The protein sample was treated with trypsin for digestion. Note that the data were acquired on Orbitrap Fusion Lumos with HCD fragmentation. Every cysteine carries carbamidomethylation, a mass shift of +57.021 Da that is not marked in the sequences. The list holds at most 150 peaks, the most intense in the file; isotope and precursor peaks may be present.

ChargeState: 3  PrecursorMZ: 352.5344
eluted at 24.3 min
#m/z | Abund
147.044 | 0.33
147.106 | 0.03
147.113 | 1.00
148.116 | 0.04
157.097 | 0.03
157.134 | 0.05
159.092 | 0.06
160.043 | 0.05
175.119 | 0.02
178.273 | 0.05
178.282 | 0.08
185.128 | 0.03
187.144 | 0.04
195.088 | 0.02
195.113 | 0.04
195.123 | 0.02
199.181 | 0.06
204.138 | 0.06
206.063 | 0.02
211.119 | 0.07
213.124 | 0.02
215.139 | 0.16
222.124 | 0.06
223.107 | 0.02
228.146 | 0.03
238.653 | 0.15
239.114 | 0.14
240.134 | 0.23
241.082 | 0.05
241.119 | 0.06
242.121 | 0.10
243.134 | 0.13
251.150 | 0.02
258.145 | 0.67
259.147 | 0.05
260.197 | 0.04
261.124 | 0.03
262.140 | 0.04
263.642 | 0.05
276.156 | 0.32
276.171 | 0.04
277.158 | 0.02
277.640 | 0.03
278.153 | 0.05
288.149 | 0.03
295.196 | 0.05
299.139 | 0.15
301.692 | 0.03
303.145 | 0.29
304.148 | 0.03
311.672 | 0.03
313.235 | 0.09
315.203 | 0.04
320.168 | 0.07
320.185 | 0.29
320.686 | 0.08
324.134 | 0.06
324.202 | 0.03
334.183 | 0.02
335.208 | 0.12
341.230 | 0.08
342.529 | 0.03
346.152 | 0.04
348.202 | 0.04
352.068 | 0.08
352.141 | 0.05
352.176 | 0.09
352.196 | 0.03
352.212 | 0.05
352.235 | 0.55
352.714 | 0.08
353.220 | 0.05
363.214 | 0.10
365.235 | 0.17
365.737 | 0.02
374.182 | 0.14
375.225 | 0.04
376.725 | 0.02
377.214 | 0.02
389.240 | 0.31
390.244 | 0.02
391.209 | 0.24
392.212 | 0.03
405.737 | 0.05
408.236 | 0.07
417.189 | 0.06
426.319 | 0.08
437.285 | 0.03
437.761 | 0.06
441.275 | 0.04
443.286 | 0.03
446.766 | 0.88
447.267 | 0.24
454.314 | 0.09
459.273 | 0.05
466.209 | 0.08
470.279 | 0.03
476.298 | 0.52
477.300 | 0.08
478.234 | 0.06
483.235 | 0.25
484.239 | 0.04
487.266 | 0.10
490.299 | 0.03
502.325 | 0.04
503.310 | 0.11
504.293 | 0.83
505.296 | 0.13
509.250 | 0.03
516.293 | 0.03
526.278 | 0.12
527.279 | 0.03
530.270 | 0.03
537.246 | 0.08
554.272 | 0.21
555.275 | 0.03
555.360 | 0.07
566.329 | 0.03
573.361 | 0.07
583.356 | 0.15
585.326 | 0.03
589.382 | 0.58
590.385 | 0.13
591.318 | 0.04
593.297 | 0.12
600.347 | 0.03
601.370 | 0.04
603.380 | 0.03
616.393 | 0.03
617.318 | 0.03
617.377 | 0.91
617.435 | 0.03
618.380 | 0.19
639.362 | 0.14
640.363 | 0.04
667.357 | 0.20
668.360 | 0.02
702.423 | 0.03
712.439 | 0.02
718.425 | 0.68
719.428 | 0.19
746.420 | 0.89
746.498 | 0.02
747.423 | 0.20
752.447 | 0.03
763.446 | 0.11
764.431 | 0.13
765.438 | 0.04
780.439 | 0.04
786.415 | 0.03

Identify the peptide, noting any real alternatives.
  YYRAILEK - 99%

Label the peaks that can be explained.
147.113 [y1] | 148.116 [y1 iso1] | 195.123 [y3²⁺] | 242.121 [b3²⁺] | 258.145 [y2-H2O] | 259.147 [y2-H2O iso1] | 276.156 [y2] | 277.158 [y2 iso1] | 277.640 [b4²⁺] | 299.139 [a2] | 334.183 [b5²⁺] | 341.230 [int. RAI] | 365.235 [y6²⁺] | 365.737 [y6²⁺ iso1] | 389.240 [y3] | 390.244 [y3 iso1] | 391.209 [int. YRA] | 392.212 [int. YRA iso1] | 437.761 [y7-H2O²⁺] | 446.766 [y7²⁺] | 447.267 [y7²⁺ iso1] | 454.314 [int. RAIL] | 466.209 [b3-NH3] | 483.235 [b3] | 484.239 [b3 iso1] | 502.325 [y4] | 504.293 [int. YRAI] | 505.296 [int. YRAI iso1] | 526.278 [a4] | 527.279 [a4 iso1] | 537.246 [b4-NH3] | 554.272 [b4] | 555.275 [b4 iso1] | 573.361 [y5] | 639.362 [a5] | 640.363 [a5 iso1] | 667.357 [b5] | 668.360 [b5 iso1] | 712.439 [y6-NH3] | 752.447 [a6] | 780.439 [b6]

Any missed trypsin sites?
1 skipped, after R3.

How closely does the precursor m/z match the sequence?
The theoretical value, m/z 352.5343, yields a relative error of +0.2 ppm.

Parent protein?
Chromodomain-helicase-DNA-binding protein 6 (CHD6, Q8TD26, Homo sapiens), residues 710 to 717; it is shared, with other genes numbering 7.